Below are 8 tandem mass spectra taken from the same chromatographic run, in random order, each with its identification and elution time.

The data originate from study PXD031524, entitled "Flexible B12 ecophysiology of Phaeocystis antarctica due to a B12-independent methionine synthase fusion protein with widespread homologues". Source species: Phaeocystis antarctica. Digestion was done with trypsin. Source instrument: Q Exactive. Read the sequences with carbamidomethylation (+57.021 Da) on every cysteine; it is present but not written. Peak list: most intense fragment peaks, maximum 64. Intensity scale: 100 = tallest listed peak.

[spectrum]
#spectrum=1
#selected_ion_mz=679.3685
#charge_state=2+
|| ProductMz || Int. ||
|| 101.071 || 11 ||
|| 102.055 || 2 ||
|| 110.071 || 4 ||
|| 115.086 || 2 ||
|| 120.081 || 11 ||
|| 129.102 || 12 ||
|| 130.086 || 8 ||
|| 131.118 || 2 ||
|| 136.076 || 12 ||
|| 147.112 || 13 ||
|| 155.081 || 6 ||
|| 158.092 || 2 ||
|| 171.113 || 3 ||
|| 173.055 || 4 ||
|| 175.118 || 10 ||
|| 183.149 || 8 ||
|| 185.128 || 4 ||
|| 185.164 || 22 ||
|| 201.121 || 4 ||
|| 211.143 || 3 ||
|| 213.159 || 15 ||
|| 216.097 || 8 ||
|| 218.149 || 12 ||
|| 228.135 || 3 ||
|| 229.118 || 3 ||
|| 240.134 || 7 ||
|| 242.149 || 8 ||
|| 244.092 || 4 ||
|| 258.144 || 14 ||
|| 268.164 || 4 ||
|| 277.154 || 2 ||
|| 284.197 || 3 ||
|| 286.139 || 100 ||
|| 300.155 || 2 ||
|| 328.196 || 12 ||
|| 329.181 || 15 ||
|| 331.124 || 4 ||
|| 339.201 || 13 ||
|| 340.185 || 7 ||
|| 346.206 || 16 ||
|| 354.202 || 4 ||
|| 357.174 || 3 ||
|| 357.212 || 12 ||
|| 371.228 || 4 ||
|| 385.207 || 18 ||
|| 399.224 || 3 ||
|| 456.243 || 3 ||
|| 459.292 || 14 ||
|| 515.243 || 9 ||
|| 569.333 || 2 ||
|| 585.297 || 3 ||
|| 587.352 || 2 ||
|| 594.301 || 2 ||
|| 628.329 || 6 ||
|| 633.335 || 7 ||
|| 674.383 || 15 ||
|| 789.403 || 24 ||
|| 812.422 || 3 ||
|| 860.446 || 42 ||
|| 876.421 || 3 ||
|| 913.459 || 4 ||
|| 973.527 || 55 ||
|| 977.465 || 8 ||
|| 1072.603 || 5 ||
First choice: GDLVLADSQLQAK
Chance of being right: 0.99
What each peak is: 101.071 is immonium Q, 129.102 is y(1)-H2O, 130.086 is y(1)-NH3, 147.112 is y(1), 173.055 is b(2), 185.128 is int. LA, 185.164 is int. LV-CO, 201.121 is y(2)-NH3, 213.159 is int. LV, 216.097 is int. SQ, 218.149 is y(2), 229.118 is int. DL, 242.149 is int. QL, 258.144 is a(3), 284.197 is int. VLA, 286.139 is b(3), 300.155 is int. LAD, 328.196 is y(3)-H2O, 329.181 is y(3)-NH3, 331.124 is int. DSQ, 346.206 is y(3), 357.212 is a(4), 385.207 is b(4), 399.224 is int. VLAD, 459.292 is y(4), 569.333 is b(6), 587.352 is y(5), 674.383 is y(6), 789.403 is y(7), 860.446 is y(8), 973.527 is y(9), 1072.603 is y(10)
tR = 49.0 min

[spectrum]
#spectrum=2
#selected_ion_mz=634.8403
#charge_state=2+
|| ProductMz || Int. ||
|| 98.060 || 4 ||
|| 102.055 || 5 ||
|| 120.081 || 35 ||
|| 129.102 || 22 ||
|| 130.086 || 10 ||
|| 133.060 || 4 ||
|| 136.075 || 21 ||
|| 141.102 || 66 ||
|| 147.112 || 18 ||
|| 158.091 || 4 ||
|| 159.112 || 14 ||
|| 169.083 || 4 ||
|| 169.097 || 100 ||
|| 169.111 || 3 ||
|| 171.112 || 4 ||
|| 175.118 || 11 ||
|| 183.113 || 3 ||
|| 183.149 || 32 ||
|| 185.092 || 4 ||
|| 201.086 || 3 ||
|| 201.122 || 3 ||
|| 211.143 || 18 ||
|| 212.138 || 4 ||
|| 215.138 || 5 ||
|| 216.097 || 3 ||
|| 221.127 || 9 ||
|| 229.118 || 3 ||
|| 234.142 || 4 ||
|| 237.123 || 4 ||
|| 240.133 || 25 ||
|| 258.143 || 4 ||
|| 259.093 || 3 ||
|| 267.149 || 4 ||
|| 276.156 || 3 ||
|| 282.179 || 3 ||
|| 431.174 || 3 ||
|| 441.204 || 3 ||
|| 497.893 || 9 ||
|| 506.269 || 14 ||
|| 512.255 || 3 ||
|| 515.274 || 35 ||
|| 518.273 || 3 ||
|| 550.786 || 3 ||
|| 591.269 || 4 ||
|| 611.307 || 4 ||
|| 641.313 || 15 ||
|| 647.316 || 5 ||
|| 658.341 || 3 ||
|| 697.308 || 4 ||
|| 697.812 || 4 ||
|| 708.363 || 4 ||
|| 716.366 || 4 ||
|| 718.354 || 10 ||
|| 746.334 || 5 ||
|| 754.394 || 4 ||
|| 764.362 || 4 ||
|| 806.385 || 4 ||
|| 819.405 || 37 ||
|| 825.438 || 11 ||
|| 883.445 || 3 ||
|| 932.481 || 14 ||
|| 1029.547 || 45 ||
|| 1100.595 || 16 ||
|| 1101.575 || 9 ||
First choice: APAPLTAEEIEK
Chance of being right: 0.99
What each peak is: 102.055 is immonium E, 129.102 is y(1)-H2O, 130.086 is y(1)-NH3, 141.102 is a(2), 147.112 is y(1), 169.097 is b(2), 183.149 is int. PL-CO, 201.086 is int. AE, 211.143 is int. PL, 212.138 is a(3), 215.138 is int. LT, 240.133 is b(3), 258.143 is y(2)-H2O, 259.093 is int. EE, 276.156 is y(2), 282.179 is int. APL, 431.174 is int. TAEE, 506.269 is y(9)-H2O++, 515.274 is y(9)++, 518.273 is y(4), 550.786 is y(10)++, 641.313 is int. PLTAEE, 647.316 is y(5), 718.354 is y(6), 819.405 is y(7), 932.481 is y(8), 1029.547 is y(9), 1100.595 is y(10)
tR = 39.3 min

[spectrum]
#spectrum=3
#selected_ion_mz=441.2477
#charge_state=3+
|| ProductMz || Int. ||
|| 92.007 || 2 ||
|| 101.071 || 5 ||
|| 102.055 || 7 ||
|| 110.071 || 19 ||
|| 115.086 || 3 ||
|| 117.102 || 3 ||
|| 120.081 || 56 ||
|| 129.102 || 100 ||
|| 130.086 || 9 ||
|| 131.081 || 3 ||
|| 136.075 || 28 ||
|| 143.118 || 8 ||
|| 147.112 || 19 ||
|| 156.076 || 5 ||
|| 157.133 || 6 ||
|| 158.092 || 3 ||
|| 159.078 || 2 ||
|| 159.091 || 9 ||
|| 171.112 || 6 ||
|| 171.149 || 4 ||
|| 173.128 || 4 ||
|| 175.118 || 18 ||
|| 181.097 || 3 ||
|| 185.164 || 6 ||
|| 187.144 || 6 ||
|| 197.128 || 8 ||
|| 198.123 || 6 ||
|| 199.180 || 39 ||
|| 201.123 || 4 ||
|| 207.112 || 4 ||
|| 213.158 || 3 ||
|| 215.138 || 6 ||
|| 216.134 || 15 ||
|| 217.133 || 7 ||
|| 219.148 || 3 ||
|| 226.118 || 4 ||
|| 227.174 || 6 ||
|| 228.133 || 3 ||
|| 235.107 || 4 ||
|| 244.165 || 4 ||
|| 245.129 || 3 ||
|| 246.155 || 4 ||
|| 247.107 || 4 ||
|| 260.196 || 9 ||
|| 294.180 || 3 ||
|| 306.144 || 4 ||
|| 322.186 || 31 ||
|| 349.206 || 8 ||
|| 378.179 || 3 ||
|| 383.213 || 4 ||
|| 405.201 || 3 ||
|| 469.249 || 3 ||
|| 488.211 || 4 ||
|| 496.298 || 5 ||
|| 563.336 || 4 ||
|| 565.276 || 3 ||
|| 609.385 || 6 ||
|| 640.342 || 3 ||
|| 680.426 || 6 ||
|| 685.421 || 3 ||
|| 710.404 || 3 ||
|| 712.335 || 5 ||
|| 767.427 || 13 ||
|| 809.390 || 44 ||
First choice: LIASKPFQDFR
Chance of being right: 0.99
What each peak is: 101.071 is immonium Q, 120.081 is immonium F, 158.092 is y(1)-NH3, 175.118 is y(1), 199.180 is a(2), 227.174 is b(2), 322.186 is y(2), 405.201 is y(6)++, 469.249 is y(7)++, 488.211 is int. PFQD, 565.276 is y(4), 712.335 is y(5), 809.390 is y(6)
tR = 51.1 min

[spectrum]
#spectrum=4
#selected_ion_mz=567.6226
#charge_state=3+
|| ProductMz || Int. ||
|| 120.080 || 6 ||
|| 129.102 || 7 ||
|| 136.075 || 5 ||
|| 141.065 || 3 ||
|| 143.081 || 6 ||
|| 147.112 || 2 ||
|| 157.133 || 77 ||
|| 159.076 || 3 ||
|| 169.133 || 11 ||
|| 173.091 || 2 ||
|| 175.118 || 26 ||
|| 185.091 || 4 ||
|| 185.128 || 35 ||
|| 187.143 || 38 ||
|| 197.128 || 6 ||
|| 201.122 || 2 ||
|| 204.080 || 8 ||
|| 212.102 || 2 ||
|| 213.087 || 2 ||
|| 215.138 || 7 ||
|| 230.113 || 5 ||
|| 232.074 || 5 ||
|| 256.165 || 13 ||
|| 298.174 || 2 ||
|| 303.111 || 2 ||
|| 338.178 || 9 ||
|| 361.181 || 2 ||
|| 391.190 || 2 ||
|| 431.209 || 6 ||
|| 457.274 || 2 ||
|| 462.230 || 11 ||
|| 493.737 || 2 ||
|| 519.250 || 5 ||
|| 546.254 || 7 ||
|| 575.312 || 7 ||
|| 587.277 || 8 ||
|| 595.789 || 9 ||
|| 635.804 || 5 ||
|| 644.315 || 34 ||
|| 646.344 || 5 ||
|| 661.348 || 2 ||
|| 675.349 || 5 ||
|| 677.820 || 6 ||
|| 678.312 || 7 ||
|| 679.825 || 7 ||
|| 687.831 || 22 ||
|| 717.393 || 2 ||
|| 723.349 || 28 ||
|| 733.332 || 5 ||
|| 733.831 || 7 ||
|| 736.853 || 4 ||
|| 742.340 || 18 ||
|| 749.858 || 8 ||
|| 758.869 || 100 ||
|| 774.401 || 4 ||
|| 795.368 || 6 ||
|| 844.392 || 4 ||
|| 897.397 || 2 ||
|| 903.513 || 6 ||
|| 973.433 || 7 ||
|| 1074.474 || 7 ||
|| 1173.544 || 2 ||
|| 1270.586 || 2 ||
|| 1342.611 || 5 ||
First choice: AIAASPVTEADRNTER
Chance of being right: 0.99
What each peak is: 141.065 is int. AS-H2O, 143.081 is int. AA, 157.133 is a(2), 159.076 is int. AS, 169.133 is int. PV-CO, 175.118 is y(1), 185.091 is int. SP, 185.128 is b(2), 197.128 is int. PV, 201.122 is int. VT, 212.102 is int. AAS-H2O, 230.113 is int. AAS, 256.165 is b(3), 298.174 is int. PVT, 338.178 is y(5)++, 431.209 is y(7)++, 519.250 is y(4), 546.254 is y(9)++, 587.277 is y(10)-NH3++, 595.789 is y(10)++, 635.804 is y(11)-NH3++, 644.315 is y(11)++, 675.349 is y(5), 687.831 is y(12)++, 723.349 is y(13)++, 749.858 is y(14)-H2O++, 758.869 is y(14)++, 844.392 is y(7)-NH3, 973.433 is y(8)-NH3, 1074.474 is y(9)-NH3, 1173.544 is y(10)-NH3, 1270.586 is y(11)-NH3
tR = 27.1 min

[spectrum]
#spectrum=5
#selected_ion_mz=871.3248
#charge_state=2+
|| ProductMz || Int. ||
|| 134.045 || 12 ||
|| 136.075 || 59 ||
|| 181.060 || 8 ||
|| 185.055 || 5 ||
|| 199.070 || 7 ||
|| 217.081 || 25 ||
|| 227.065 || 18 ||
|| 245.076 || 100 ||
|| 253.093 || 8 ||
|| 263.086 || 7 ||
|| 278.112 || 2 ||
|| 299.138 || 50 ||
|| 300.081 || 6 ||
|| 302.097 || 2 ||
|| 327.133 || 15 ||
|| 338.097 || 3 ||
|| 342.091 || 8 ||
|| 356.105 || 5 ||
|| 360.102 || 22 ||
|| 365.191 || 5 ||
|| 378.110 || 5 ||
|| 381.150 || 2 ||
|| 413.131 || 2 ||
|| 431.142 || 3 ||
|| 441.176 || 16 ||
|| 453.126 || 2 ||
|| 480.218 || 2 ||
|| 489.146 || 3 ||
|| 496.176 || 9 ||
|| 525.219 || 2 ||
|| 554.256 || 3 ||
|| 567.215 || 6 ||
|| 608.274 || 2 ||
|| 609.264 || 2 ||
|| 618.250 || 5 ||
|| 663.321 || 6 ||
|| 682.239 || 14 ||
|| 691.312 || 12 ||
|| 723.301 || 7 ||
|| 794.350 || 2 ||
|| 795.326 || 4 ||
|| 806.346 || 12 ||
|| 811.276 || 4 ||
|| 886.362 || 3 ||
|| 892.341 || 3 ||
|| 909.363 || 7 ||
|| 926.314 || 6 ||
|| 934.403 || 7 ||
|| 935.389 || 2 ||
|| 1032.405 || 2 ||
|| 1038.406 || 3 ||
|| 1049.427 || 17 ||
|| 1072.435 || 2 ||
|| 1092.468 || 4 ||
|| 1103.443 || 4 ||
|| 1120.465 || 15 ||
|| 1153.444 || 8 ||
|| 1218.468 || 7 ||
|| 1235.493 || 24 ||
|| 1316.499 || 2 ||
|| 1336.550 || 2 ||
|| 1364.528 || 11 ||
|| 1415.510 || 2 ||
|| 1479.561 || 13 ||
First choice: YYNIHDQDADEDED
Chance of being right: 0.99
What each peak is: 134.045 is y(1), 136.075 is immonium Y, 245.076 is y(2)-H2O, 253.093 is int. HD, 263.086 is y(2), 278.112 is int. YN, 299.138 is a(2), 302.097 is int. DAD, 327.133 is b(2), 360.102 is y(3)-H2O, 365.191 is int. NIH, 378.110 is y(3), 381.150 is int. HDQ, 431.142 is int. DADE, 441.176 is b(3), 480.218 is int. NIHD, 489.146 is y(4)-H2O, 496.176 is int. HDQD, 525.219 is b(8)++, 554.256 is b(4), 618.250 is b(10)++, 663.321 is a(5), 691.312 is b(5), 806.346 is b(6), 934.403 is b(7), 1032.405 is b(8)-NH3, 1049.427 is b(8), 1092.468 is a(9), 1103.443 is b(9)-NH3, 1120.465 is b(9), 1218.468 is b(10)-NH3, 1235.493 is b(10), 1364.528 is b(11), 1415.510 is y(12), 1479.561 is b(12)
tR = 29.0 min

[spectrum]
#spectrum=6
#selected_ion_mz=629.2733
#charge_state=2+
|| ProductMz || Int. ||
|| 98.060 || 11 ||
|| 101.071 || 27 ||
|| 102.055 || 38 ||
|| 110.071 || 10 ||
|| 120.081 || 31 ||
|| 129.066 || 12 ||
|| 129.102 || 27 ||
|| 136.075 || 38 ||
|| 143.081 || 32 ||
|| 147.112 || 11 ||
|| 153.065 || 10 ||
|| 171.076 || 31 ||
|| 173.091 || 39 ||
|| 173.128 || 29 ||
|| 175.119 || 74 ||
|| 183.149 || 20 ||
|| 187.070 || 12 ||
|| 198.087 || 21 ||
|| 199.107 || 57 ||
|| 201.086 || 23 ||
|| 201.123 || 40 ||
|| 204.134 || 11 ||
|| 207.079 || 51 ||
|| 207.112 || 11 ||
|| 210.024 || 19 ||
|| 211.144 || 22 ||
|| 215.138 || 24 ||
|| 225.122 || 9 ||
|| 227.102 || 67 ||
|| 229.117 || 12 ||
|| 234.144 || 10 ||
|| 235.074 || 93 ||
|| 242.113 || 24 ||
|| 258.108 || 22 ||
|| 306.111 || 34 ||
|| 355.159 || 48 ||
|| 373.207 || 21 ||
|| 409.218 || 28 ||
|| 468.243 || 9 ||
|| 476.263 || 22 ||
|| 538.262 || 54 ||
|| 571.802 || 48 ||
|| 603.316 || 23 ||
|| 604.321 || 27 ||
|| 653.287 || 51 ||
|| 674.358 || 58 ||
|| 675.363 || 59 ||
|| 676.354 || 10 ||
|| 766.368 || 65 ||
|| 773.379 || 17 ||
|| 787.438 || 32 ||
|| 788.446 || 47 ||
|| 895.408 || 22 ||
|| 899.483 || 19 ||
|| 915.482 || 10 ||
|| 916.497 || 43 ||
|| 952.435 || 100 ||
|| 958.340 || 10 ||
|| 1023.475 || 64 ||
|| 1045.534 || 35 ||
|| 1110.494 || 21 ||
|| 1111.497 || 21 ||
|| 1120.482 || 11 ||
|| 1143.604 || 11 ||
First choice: M(ox)SAGELDESFR
Chance of being right: 0.99
What each peak is: 102.055 is immonium E, 120.081 is immonium F, 171.076 is b(2)-CH4SO, 175.119 is y(1), 207.079 is a(2), 235.074 is b(2), 242.113 is b(3)-CH4SO, 258.108 is int. AGE, 306.111 is b(3), 409.218 is y(3), 538.262 is y(4), 653.287 is y(5), 766.368 is y(6), 895.408 is y(7), 952.435 is y(8), 1023.475 is y(9), 1110.494 is y(10), 1111.497 is y(10) M+1
Likely co-fragmented peptide: IPEQLAQAAGTR, charge 2, m/z 627.84; its peaks: 211.144 is b(2), 468.243 is b(4), 603.316 is y(6), 674.358 is y(7), 787.438 is y(8)
tR = 37.0 min

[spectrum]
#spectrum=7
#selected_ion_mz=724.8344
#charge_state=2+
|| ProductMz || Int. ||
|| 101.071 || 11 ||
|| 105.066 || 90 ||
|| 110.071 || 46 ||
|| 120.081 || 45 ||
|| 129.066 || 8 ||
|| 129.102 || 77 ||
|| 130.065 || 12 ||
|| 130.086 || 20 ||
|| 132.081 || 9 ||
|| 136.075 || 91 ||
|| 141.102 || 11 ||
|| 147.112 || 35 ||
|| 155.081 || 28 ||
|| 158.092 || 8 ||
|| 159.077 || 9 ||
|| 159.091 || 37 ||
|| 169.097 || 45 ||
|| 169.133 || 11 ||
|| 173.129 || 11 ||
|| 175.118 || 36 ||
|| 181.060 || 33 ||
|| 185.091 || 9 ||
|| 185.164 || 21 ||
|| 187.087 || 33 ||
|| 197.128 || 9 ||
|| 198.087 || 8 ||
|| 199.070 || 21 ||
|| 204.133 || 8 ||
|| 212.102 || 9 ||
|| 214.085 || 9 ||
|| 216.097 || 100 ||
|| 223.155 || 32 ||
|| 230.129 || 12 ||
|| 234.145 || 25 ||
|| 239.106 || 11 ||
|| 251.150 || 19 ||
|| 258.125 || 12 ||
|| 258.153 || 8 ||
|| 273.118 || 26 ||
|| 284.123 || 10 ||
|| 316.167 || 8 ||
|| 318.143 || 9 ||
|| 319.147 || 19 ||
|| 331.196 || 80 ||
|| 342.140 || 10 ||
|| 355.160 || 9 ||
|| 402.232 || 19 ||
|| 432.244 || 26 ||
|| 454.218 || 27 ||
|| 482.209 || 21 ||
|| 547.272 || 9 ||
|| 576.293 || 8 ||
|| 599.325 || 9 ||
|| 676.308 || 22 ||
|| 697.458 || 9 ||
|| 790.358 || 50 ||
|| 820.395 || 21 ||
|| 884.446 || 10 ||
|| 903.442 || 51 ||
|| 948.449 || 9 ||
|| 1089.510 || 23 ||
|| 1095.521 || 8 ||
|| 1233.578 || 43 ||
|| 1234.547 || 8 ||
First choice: SQGSWINEDTPSK
Chance of being right: 0.99
What each peak is: 101.071 is immonium Q, 129.102 is y(1)-H2O, 130.086 is y(1)-NH3, 147.112 is y(1), 159.091 is immonium W, 198.087 is b(2)-H2O, 199.070 is b(2)-NH3, 216.097 is b(2), 234.145 is y(2), 273.118 is b(3), 331.196 is y(3), 342.140 is b(4)-H2O, 432.244 is y(4), 547.272 is y(5), 676.308 is y(6), 790.358 is y(7), 903.442 is y(8), 1089.510 is y(9), 1233.578 is y(11)
tR = 34.9 min

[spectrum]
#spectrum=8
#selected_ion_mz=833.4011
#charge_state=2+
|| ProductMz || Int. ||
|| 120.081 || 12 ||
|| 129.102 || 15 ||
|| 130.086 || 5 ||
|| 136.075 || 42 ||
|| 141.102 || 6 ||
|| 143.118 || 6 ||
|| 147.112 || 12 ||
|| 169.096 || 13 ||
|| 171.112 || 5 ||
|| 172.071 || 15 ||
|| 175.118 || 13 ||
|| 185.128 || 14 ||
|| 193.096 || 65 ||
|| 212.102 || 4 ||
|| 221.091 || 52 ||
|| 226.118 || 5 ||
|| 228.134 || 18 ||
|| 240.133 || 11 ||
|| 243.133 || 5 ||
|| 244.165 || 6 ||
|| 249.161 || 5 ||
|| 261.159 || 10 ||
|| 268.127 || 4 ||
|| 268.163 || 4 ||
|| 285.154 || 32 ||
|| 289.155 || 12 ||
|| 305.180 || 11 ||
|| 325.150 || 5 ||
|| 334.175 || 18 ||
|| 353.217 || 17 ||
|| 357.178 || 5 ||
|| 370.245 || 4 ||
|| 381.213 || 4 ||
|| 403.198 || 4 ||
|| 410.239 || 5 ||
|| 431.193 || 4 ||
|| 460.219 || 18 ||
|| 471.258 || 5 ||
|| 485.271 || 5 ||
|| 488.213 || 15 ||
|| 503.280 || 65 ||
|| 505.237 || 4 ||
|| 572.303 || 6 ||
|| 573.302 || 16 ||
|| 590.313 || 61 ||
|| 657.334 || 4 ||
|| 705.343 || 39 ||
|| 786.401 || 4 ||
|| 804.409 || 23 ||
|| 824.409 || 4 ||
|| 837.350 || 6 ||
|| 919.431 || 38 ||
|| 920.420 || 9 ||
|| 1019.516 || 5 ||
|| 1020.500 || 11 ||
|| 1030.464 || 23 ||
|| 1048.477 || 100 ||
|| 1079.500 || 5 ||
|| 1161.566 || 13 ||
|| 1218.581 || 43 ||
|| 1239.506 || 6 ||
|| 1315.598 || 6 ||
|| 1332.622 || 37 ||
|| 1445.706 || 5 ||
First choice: GYLNGIEDVDSPTGTK
Chance of being right: 0.99
What each peak is: 129.102 is y(1)-H2O, 130.086 is y(1)-NH3, 136.075 is immonium Y, 143.118 is int. GI-CO, 147.112 is y(1), 171.112 is int. GI, 172.071 is int. NG, 193.096 is a(2), 221.091 is b(2), 228.134 is int. LN, 243.133 is int. IE, 285.154 is int. LNG, 305.180 is y(3), 334.175 is b(3), 357.178 is int. PTGT, 431.193 is b(4)-NH3, 460.219 is y(9)++, 485.271 is y(5)-H2O, 488.213 is b(5)-NH3, 503.280 is y(5), 505.237 is b(5), 572.303 is y(6)-H2O, 590.313 is y(6), 705.343 is y(7), 786.401 is y(8)-H2O, 804.409 is y(8), 919.431 is y(9), 1030.464 is y(10)-H2O, 1048.477 is y(10), 1161.566 is y(11), 1218.581 is y(12), 1315.598 is y(13)-NH3, 1332.622 is y(13), 1445.706 is y(14)
tR = 54.8 min